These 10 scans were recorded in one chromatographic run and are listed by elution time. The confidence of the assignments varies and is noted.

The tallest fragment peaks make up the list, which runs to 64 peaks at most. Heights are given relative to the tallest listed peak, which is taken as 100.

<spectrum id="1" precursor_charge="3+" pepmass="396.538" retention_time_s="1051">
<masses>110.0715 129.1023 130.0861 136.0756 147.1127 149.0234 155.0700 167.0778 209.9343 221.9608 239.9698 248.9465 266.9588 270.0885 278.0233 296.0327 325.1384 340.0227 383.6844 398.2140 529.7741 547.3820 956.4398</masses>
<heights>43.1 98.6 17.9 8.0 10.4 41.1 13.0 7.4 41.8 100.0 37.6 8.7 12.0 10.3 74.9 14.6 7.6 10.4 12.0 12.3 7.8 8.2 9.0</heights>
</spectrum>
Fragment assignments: -
ID: not identified

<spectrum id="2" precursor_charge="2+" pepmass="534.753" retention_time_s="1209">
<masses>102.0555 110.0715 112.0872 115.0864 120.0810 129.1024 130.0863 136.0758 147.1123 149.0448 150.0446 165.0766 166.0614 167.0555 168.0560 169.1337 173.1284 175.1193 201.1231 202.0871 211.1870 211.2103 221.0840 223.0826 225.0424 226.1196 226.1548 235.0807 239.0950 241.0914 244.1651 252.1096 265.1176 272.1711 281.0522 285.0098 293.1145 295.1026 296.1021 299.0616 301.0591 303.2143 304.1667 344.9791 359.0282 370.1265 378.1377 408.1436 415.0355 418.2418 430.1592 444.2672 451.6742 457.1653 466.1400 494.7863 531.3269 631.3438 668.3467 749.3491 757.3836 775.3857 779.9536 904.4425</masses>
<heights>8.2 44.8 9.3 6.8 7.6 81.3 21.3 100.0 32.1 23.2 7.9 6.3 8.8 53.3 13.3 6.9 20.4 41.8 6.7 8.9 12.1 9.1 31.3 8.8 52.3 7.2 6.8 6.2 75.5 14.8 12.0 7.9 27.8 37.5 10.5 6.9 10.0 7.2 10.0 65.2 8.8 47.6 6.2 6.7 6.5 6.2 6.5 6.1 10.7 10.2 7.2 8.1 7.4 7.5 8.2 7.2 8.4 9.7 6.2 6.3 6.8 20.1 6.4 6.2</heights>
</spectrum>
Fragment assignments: -
ID: unassigned

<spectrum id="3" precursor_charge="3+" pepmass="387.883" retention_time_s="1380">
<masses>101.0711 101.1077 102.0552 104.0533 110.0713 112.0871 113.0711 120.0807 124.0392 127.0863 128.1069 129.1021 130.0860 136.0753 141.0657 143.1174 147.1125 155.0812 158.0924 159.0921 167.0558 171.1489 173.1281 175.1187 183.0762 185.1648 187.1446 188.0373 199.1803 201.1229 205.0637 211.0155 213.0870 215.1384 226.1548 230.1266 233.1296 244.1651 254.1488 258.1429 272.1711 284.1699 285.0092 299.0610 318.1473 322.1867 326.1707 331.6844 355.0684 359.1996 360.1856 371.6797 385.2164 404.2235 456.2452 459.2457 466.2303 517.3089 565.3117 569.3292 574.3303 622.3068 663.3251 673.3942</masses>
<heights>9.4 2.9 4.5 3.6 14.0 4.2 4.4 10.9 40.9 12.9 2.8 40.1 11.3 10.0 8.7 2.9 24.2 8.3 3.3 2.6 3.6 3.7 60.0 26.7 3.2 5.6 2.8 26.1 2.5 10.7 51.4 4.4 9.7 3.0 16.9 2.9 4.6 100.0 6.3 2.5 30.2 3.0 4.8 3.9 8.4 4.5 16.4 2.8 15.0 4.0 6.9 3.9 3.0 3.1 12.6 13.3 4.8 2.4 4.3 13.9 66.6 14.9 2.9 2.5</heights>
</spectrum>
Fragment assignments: -
ID: none found
Part of the spectrum fits: TVGLQTR [z=2] - y1 175.1187, b2 201.1229, b3 258.1429, y3 404.2235, y4 517.3089, y5 574.3303, y6 673.3942

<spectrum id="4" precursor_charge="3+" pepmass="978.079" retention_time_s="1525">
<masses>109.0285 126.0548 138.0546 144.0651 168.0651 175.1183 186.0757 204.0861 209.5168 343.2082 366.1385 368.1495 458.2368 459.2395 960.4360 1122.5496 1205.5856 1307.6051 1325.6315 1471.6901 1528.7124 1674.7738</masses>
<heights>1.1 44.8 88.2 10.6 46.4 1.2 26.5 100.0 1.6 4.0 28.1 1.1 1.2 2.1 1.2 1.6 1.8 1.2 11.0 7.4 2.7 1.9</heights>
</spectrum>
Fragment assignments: -
ID: unassigned

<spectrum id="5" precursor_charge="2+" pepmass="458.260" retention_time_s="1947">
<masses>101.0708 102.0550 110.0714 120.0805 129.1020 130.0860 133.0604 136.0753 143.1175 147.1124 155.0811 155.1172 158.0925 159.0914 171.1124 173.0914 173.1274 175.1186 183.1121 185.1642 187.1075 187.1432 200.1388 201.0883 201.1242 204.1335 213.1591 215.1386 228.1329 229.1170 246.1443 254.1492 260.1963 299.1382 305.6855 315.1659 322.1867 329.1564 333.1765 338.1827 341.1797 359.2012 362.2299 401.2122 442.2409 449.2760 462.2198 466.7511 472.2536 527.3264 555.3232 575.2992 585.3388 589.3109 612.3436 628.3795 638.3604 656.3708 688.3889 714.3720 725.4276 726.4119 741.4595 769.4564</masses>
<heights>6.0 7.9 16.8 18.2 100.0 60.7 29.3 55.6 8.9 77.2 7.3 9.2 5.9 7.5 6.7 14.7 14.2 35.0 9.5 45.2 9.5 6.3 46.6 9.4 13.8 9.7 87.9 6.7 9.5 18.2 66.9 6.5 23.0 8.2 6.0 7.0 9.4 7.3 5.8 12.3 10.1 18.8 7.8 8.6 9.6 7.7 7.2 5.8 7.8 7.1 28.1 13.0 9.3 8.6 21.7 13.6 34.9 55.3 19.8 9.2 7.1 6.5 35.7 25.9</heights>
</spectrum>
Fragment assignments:
129.1020  y1-H2O
147.1124  y1
130.0860  y1-NH3
200.1388  a2
688.3889  y6
575.2992  y5
204.1335  y2
228.1329  b2
187.1075  y2-NH3
102.0550  immonium E
462.2198  y4
315.1659  y3-H2O
333.1765  y3
ID: NIILEEGK (high)
Probable second peptide in the scan: GRDLLTLK [z=2] - y2 260.1963, b3 329.1564, b4 442.2409, b5 555.3232, b6 656.3708, b7 769.4564

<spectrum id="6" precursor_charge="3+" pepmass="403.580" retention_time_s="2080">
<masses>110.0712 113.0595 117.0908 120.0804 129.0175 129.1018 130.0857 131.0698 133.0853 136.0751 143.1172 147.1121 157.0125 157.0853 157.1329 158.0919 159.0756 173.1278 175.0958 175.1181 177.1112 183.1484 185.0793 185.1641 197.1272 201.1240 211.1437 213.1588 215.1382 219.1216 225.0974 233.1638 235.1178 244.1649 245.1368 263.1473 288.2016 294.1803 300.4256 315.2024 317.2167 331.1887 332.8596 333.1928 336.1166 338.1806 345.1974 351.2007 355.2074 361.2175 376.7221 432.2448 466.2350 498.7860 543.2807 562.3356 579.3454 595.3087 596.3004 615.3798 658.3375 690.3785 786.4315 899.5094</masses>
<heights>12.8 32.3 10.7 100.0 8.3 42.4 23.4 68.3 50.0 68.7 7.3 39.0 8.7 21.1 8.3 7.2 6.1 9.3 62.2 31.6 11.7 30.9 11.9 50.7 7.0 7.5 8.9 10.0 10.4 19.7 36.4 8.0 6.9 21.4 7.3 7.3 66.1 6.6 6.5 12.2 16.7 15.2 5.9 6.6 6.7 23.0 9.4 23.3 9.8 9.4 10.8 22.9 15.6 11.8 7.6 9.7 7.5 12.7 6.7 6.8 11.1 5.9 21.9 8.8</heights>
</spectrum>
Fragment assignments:
185.1641  a2
129.1018  y1-H2O
147.1121  y1
130.0857  y1-NH3
786.4315  y7
498.7860  y9²⁺
213.1588  b2
899.5094  y8
333.1928  y9³⁺ iso1
332.8596  y9³⁺
ID: VLPLTPEQALK (low)
Probable second peptide in the scan: SHIQFYDGIK [z=3] - b2 225.0974, y3 317.2167, b3 338.1806, y4 432.2448, b4 466.2350, y5 595.3087

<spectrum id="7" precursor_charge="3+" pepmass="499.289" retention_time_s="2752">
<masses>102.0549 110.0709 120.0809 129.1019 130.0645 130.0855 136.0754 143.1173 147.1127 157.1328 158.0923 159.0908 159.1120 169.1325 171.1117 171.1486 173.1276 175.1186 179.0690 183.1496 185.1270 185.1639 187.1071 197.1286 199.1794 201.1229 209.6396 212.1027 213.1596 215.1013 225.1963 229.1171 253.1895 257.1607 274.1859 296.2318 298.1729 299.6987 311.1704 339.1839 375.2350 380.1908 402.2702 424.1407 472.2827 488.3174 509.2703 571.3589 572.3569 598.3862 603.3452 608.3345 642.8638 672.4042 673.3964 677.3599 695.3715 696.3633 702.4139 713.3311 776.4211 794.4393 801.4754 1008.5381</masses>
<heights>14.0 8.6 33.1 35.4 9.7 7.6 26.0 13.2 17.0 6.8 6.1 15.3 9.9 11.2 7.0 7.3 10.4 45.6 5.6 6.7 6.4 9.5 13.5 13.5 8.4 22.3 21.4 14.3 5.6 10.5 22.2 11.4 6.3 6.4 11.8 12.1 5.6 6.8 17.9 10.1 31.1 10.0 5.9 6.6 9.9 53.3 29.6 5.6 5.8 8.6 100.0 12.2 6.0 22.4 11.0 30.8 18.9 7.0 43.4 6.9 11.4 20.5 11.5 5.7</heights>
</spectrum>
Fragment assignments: -
ID: no reliable match

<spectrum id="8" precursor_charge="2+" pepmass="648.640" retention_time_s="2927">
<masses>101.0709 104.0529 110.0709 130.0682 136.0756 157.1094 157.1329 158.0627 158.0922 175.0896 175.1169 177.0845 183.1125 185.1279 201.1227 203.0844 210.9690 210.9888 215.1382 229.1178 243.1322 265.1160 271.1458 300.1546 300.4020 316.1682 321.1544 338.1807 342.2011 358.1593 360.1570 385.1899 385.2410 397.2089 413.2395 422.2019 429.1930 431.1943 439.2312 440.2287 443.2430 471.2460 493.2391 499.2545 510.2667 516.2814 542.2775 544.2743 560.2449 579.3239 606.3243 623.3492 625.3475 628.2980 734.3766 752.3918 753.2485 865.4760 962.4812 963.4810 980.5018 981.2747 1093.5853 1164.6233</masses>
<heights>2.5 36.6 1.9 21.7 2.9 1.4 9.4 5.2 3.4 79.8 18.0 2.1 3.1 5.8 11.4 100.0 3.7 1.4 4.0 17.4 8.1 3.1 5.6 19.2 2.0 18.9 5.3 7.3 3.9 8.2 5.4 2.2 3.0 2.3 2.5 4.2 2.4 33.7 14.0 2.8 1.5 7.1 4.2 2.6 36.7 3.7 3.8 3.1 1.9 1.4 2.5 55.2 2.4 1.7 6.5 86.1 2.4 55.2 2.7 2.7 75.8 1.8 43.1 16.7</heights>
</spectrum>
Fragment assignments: -
ID: unknown
Part of the spectrum fits: MALDIEIATYR [z=2] - y1 175.1169, b2 203.0844, b3 316.1682, y2 338.1807, b4 431.1943, y3 439.2312, y4 510.2667, y5 623.3492, y6 752.3918, y7 865.4760, y8 980.5018, y9 1093.5853, y10 1164.6233

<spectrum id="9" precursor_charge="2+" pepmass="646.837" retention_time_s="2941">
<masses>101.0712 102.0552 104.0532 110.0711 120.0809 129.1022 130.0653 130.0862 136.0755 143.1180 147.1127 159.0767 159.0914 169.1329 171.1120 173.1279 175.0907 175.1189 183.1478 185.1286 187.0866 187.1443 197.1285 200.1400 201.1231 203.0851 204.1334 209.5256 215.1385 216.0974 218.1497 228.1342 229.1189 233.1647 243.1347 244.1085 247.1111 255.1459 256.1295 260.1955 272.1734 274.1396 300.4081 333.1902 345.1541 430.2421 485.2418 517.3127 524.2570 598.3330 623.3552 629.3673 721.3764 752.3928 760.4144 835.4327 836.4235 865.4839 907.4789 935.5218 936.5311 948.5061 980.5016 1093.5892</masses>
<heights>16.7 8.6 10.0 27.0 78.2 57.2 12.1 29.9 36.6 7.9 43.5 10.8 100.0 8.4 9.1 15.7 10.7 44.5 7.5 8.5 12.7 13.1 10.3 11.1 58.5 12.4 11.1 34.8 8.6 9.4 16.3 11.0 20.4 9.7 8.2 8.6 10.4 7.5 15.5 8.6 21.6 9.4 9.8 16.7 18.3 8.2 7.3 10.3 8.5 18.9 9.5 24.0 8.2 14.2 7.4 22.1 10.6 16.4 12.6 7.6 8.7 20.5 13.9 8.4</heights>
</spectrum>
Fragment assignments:
159.0914  immonium W
129.1022  y1-H2O
147.1127  y1
130.0862  y1-NH3
835.4327  y7
948.5061  y8
345.1541  b3
333.1902  y2
159.0767  b2
721.3764  y6
ID: TGWINTSSIWK (high)

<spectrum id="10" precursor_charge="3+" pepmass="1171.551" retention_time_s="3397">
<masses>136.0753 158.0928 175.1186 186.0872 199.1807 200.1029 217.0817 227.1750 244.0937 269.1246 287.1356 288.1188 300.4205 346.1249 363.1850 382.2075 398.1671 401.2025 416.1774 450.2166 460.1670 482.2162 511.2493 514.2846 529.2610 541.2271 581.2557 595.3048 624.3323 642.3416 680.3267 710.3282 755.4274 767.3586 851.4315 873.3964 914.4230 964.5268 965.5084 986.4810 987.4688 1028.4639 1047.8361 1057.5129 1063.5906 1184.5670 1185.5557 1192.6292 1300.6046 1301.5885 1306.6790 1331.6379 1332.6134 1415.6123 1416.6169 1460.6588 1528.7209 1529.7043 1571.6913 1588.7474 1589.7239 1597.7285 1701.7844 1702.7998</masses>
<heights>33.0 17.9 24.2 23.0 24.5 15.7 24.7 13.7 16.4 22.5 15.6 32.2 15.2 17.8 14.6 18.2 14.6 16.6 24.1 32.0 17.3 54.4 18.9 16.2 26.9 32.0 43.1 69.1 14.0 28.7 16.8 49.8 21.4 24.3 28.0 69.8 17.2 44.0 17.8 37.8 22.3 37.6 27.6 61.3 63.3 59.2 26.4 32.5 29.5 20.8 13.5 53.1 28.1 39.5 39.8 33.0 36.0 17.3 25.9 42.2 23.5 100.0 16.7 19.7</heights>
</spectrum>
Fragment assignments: -
ID: unknown

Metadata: The sample was prepared from Mus musculus. The study seeks proteins that bind CHCHD2 in liver cells. Human CHCHD2 was overexpressed in primary mouse hepatocytes by adenovirus, and lysates were immunoprecipitated with an anti-CHCHD2 antibody or with rabbit IgG as a control. Bound proteins were identified by proteomics. Conditions of this sample: material: primary hepatocytes; genotype: overexpression of human CHCHD2 (adenovirus); extract: co-immunoprecipitation eluate. Cleaved with trypsin. Which instrument? Q Exactive HF.